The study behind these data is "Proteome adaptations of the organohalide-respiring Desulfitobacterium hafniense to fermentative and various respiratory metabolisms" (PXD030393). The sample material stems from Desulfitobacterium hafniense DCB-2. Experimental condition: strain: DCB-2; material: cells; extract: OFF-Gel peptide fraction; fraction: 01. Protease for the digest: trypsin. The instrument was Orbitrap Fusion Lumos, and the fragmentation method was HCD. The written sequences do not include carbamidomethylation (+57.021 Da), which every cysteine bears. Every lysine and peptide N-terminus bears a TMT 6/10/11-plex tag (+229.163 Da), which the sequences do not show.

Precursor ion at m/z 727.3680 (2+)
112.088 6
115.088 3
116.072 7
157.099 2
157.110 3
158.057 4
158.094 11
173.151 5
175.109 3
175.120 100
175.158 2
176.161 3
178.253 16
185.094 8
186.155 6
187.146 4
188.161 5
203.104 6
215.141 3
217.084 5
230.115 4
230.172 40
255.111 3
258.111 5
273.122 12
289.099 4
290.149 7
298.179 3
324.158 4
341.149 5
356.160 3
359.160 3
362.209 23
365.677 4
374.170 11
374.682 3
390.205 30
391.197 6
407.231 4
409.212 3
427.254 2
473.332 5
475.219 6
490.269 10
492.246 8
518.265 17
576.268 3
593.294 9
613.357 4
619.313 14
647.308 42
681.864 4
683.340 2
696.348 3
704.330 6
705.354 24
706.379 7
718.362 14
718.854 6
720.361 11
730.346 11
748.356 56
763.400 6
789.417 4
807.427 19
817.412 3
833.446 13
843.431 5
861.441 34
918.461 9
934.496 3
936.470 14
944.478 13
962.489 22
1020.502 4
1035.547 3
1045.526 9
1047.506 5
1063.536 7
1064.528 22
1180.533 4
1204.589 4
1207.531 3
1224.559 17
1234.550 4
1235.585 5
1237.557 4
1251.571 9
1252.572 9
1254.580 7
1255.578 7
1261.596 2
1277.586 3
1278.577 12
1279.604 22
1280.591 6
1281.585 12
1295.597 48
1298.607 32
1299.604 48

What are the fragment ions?
175.120: y1 +R
290.149: y2 +D
391.197: y3 +T
492.246: y4 +T
593.294: y5 +T
706.379: y6 +L
807.427: y7 +T
936.470: y8 +E
1064.528: y9 +Q
390.205: b1 +C
518.265: b2 +Q
647.308: b3 +E
748.356: b4 +T
861.441: b5 +L
962.489: b6 +T
1063.536: b7 +T
1279.604: b9 +TD
157.110: y1-H2O
158.094: y1-NH3
273.122: y2-NH3
374.170: y3-NH3
475.219: y4-NH3
576.268: y5-NH3
789.417: y7-H2O
918.461: y8-H2O
1047.506: y9-NH3
730.346: b4-H2O
843.431: b5-H2O
944.478: b6-H2O
1045.526: b7-H2O
1261.596: b9-H2O
362.209: a1
490.269: a2
619.313: a3
720.361: a4
833.446: a5
934.496: a6
1035.547: a7
718.362: prec-H2O(2+)
718.854: prec-NH3(2+)
175.109: int(TT-CO)
185.094: int(TT-H2O)
187.146: int(TL-CO)
203.104: int(TT)
215.141: int(TL)
217.084: int(TD)
230.115: int(QE-CO)
258.111: int(QE)
341.149: int(QET-H2O)
359.160: int(QET)
112.088: Imm-R-NH3
230.172: whole tag

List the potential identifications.
CQETLTTTDR
Confidence: 0.99

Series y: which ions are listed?
y1, y2, y3, y4, y5, y6, y7, y8 and y9.

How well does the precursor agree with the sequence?
m/z (calc) = 727.3614; error = +9.1 ppm.